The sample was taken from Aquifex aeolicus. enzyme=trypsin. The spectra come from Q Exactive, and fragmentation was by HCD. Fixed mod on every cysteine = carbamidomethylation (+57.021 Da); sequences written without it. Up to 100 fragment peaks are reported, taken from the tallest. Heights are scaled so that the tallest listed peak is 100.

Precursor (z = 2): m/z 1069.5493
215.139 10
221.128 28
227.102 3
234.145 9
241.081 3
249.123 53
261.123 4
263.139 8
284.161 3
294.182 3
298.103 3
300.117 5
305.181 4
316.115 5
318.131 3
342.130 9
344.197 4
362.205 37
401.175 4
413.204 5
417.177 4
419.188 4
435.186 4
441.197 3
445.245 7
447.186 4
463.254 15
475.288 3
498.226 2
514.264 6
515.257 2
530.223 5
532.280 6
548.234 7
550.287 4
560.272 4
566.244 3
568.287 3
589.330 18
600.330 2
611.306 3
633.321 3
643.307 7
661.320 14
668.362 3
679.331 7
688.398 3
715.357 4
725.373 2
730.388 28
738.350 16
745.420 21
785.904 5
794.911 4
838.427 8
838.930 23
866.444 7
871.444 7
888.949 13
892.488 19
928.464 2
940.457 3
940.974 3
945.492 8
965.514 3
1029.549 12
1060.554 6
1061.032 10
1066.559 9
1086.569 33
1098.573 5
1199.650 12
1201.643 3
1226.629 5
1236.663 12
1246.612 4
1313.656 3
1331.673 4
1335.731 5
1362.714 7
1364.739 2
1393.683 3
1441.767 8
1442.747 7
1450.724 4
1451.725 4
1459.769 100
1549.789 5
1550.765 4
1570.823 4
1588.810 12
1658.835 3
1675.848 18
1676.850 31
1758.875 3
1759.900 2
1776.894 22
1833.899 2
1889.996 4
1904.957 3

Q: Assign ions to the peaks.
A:
internal IT	215.139
a2	221.128
internal EP	227.102
y2	234.145
b2	249.123
internal PY	261.123
internal TSE-H2O	300.117
y3	305.181
internal TSE	318.131
b3-H2O	344.197
b3	362.205
b4-H2O	445.245
b4	463.254
y5	475.288
b5-H2O	532.280
b5	550.287
internal PYLGH	568.287
y7	589.330
y13++	600.330
b6-H2O	661.320
b6	679.331
y8	688.398
internal PYLGHF	715.357
y15++	730.388
y9	745.420
y16-H2O++	785.904
y16++	794.911
y17++	838.427
b17++	888.949
y10	892.488
y19++	945.492
y11	1029.549
prec-H2O++	1060.554
prec-NH3++	1061.032
y12	1086.569
y13	1199.650
b11	1246.612
y14	1362.714
b12	1393.683
y15-H2O	1441.767
y15-NH3	1442.747
y15	1459.769
y16	1588.810
y17-NH3	1658.835
y17	1675.848
y17 isotope	1676.850
b17-H2O	1758.875
b17	1776.894
b18	1833.899
y19	1889.996
b19	1904.957

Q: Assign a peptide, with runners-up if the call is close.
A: TFITSEPYLGHFGVGGIGASK
Est. probability: 0.99

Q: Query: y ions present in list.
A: y2, y3, y5, y7, y8, y9, y10, y11, y12, y13, y14, y15, y16, y17 and y19.

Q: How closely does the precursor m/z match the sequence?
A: m/z (calc) = 1069.5495; error = -0.2 ppm.